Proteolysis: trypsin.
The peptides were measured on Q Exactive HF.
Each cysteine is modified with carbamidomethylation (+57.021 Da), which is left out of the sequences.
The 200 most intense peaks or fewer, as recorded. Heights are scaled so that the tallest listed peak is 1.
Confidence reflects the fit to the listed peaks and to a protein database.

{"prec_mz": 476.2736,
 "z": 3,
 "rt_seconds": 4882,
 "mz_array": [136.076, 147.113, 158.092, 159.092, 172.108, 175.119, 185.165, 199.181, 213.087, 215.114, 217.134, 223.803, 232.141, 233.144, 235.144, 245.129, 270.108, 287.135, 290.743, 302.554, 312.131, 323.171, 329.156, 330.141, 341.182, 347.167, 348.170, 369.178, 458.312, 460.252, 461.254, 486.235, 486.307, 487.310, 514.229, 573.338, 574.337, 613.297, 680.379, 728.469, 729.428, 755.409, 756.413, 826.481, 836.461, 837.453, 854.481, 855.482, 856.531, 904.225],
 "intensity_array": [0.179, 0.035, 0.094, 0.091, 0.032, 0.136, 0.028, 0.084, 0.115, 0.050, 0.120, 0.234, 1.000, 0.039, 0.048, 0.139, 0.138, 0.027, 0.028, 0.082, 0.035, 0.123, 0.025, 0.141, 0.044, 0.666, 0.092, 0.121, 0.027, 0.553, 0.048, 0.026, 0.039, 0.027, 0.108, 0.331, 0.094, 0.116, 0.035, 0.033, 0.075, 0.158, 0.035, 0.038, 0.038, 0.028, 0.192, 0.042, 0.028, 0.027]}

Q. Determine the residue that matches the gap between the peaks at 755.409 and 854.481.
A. Peak-to-peak difference 99.072; matches valine (V), residue mass 99.068.

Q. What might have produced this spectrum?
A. KLPFPDGVLIN(deam)GR
Confidence in the match: very strong, 99%

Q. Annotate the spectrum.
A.
232.141 y_2
347.167 y_3
460.252 y_4
573.338 y_5
854.481 b_8
755.409 b_7
330.141 y_3-NH3
245.129 int(PF)
270.108 int(PDG)
175.119 y_1
369.178 int(PDGV)
217.134 int(PF-CO)
613.297 int(PFPDGV)
213.087 int(PD)
514.229 int(PFPDG)
158.092 y_1-NH3
574.337 y_5 isotope
348.170 y_3 isotope
729.428 y_7
215.114 y_2-NH3
461.254 y_4 isotope
235.144 b_4-NH3++
341.182 b_6-NH3++
855.482 b_8 isotope
486.307 b_4
233.144 y_2 isotope
836.461 b_8-H2O
826.481 a_8
680.379 b_6-H2O
756.413 b_7 isotope
837.453 b_8-NH3
458.312 a_4
487.310 b_4 isotope
329.156 y_3-H2O